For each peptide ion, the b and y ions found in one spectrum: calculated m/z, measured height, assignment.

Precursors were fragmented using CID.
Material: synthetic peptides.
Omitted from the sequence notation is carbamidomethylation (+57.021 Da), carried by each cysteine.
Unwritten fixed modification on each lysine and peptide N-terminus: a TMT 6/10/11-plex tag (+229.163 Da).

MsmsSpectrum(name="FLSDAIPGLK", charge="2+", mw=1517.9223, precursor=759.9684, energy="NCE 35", peak_mz=[643.4340,876.5028,692.3817,827.5552,763.4188,1029.6141,376.2757,377.2386,490.3227,1142.6982,577.3547,942.5822,1143.6611,489.3598,546.3813,1030.5770], height=[100,61,50,28,25,10,9,9,8,8,5,5,5,4,4,3], ion=["y4","b6","b4","y6","b5","y8","y1","b1","b2","y9","b3","y7","b9","y2","y3","b8"])

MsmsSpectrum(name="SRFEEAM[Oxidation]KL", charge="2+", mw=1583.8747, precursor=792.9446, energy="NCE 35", peak_mz=[727.3973,878.4570,749.4144,707.4323,836.4749,1112.5859,489.3598,473.3033,949.4941,620.3718,636.3952,1096.5294,965.5175,548.7684,634.8472], height=[100,87,76,55,38,20,17,13,13,12,8,6,3,1,1], ion=["b8(2+)","b5","b4","y4","y5","y7","y2","b2","b6","b3","y3","b7","y6","b7(2+)","y8(2+)"])

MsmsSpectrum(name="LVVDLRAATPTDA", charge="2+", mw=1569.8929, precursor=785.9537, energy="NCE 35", peak_mz=[741.4299,656.4180,915.4894,343.2543,442.3227,541.3911,584.8662,683.9164,1228.6532,1129.5848,1168.7251,403.1823,1030.5164,1067.6775,504.2300,534.3423,769.5021,802.4053,925.6032,463.3052], height=[100,90,73,9,9,6,6,6,6,5,5,4,3,3,2,2,2,2,2,1], ion=["b12(2+)","b4","y9","b1","b2","b3","b9(2+)","b11(2+)","y12","y11","b9","y4","y10","b8","y5","b8(2+)","b5","y8","b6","b6(2+)"])

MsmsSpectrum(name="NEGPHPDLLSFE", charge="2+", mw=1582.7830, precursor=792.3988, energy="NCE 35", peak_mz=[764.3889,601.8220,545.2800,488.7379,645.3380,820.4087,718.8722,473.2557,976.4686,382.1609,530.2772,1111.5419,627.3300,1089.5526,608.3290,1202.6367,295.1288,344.2131,495.2449,957.4677,1054.5204,431.2245,479.2375,723.3560,861.4417], height=[100,96,84,65,34,31,18,16,14,10,10,10,7,5,4,4,3,3,2,2,2,1,1,1,1], ion=["b5","b9(2+)","b8(2+)","b7(2+)","b10(2+)","y7","b11(2+)","b2","b7","y3","b3","y10","b4","b8","y5","b9","y2","b1","y4","y8","y9","b6(2+)","y8(2+)","y6","b6"])

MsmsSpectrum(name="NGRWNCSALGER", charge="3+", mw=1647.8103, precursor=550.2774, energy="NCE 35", peak_mz=[737.8566,644.8245,673.3353,588.2825,632.3362,175.1190,474.2671,653.3094,361.1830,509.2479,545.3042,792.3669,279.1715,344.2131,429.2326,906.4098,396.6871,401.2346,552.7640,557.3357,743.4150,1092.4891,372.2112,453.7085,546.7482,624.7988], height=[100,29,29,24,13,11,10,9,8,7,7,6,5,5,4,3,2,2,2,2,2,2,1,1,1,1], ion=["b11(2+)","b9(2+)","b10(2+)","b8(2+)","y6","y1","y4","y11(2+)","y3","b6(2+)","y5","y7","b3(2+)","b1","b5(2+)","y8","y7(2+)","b2","b7(2+)","b3","b4","y9","b4(2+)","y8(2+)","y9(2+)","y10(2+)"])

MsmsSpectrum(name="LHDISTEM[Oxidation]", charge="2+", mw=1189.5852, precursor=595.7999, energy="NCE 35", peak_mz=[708.4242,513.2769,1025.5465,795.4562,483.1755,896.5039,396.1435,295.0958,480.3132,354.7157,343.2543,398.2318,448.7556,711.2866,848.3455], height=[100,80,56,46,34,32,20,17,17,12,10,10,8,3,3], ion=["b4","b7(2+)","b7","b5","y4","b6","y3","y2","b2","b4(2+)","b1","b5(2+)","b6(2+)","y6","y7"])

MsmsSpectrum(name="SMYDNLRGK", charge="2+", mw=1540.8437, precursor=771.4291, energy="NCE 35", peak_mz=[726.3330,816.5253,408.7663,433.2972,1094.6156,1109.5610,448.2427,931.5522,611.3060,317.2022,376.2757,555.2842,702.4824,840.3759,1225.6560,583.7949,589.3983,613.3317,953.4600,466.2798,547.8114,1166.5825], height=[100,91,40,21,10,10,9,9,8,7,7,7,7,7,7,6,5,5,5,3,2,2], ion=["b4","y5","y5(2+)","y2","y7","b7","b2","y6","b3","b1","y1","b7(2+)","y4","b5","y8","b8(2+)","y3","y8(2+)","b6","y6(2+)","y7(2+)","b8"])

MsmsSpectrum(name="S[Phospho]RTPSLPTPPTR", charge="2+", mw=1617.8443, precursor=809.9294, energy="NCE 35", peak_mz=[470.2722,965.5414,751.3701,668.3726,1066.5891,781.4567,611.8488,654.3174,951.4862,1048.5389,1149.5867,373.2194,553.2697,1444.7399,1222.6902,397.1686,838.4022,722.8736,434.7480,623.8234,672.3497,868.4887,1246.6394,571.3198,575.2969,483.2744,276.1666,524.7731,533.7982,476.2467], height=[100,94,74,57,44,39,19,18,16,16,15,13,13,12,10,8,8,7,5,5,5,5,5,4,4,3,2,2,2,1], ion=["y4","y9","b4","y6","y10","y7","y11(2+)","b3","b6","b7","b8","y3","b2","b11","y11","b1","b5","b11(2+)","y8(2+)","b9(2+)","b10(2+)","y8","b9","y5","b8(2+)","y9(2+)","y2","b7(2+)","y10(2+)","b6(2+)"])

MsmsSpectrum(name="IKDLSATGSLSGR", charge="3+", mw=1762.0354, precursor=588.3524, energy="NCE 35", peak_mz=[408.2732,948.5109,508.3312,464.8152,576.3100,666.4004,835.4268,766.4584,794.9692,543.8498,710.9015,748.3948,677.3577,343.2543,594.3737,350.7597,622.8843,722.9424,519.2885,432.2565,1063.5378,319.1725,700.5121,815.5391], height=[100,27,17,16,15,15,11,10,10,9,7,7,6,5,5,4,4,4,3,2,2,1,1,1], ion=["b3(2+)","y10","b5(2+)","b4(2+)","y6","b9(2+)","y9","b11(2+)","b12(2+)","b6(2+)","y12(2+)","y8","y7","b1","b7(2+)","b2(2+)","b8(2+)","b10(2+)","y5","y4","y11","y3","b2","b3"])

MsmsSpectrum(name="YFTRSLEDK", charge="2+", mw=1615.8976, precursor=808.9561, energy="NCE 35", peak_mz=[1241.6364,376.2757,621.3218,1126.6094,491.3027,1224.6786,820.4614,797.4507,540.3019,620.3453,733.4293,393.2336,563.8083,612.8429,997.5668,1077.6101,488.7849,539.3087,641.3496,976.5625], height=[100,70,51,17,11,8,7,5,4,4,4,3,2,2,2,2,1,1,1,1], ion=["b8","y1","b8(2+)","b7","y2","y8","y5","b4","b2","y3","y4","b1","b7(2+)","y8(2+)","b6","y7","y6(2+)","y7(2+)","b3","y6"])

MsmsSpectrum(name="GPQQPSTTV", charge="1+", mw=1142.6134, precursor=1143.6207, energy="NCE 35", peak_mz=[640.3616,925.4941,1026.5417,512.3030,824.4464,857.4363,504.2664,737.4144,632.3250], height=[100,24,22,18,14,13,6,4,2], ion=["b4","b7","b8","b3","b6","y8","y5","b5","y6"])